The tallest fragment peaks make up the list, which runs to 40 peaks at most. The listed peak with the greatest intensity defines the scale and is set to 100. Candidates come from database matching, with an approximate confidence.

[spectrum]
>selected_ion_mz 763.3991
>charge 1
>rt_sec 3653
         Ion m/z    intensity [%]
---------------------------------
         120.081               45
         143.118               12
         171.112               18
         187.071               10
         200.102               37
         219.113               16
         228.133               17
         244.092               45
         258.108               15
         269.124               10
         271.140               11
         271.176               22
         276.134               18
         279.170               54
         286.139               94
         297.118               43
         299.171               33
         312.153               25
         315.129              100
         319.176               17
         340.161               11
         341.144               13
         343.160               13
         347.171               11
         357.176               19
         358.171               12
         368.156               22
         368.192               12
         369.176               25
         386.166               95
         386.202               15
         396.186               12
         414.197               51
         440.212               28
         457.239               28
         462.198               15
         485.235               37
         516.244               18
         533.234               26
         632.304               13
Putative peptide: VADAGAFL, probability 0.95
Modified residues: none | Precursor error: +0.8 ppm | Matched intensity: 56% | Backbone bonds with an ion: 6 of 7 | Source protein: RNA-binding protein NOB1 (NOB1, Q9ULX3) | Protein positions: 8-15 | Order not fixed by the main ion series: V1-A2
Ions assigned: int(ADAG) = 315.129 | b3 = 286.139 | y2 = 279.170 | b5 = 414.197 | int(DAG) = 244.092 | imm. F = 120.081 | b6 = 485.235 | int(AGA) = 200.102 | a6 = 457.239 | b4 = 357.176 | int(GAF) = 276.134 | b2 = 171.112 | int(ADA) = 258.108 | a5 = 386.202 | b7 = 632.304 | b5-H2O = 396.186 | a2 = 143.118 | int(AGAF) = 347.171

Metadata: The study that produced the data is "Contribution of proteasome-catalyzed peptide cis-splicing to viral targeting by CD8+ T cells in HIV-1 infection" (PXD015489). Sample source (organism): Homo sapiens. Cells lysed, HLA-I complexes immunoprecipitated with W6/32, peptides acid-eluted, RP-HPLC fractionated (odd/even pools without beta2-microglobulin), label-free LC-MS/MS on Orbitrap Fusion Lumos with de novo sequencing. The sample: strain: C8166; material: T cell line cells; treatment: HIV-1 IIIB infection; extract: HLA class I-bound peptides (W6/32 immunoprecipitation). Which protease was used? None; the peptides were measured undigested. What were the spectra measured on? Orbitrap Fusion Lumos.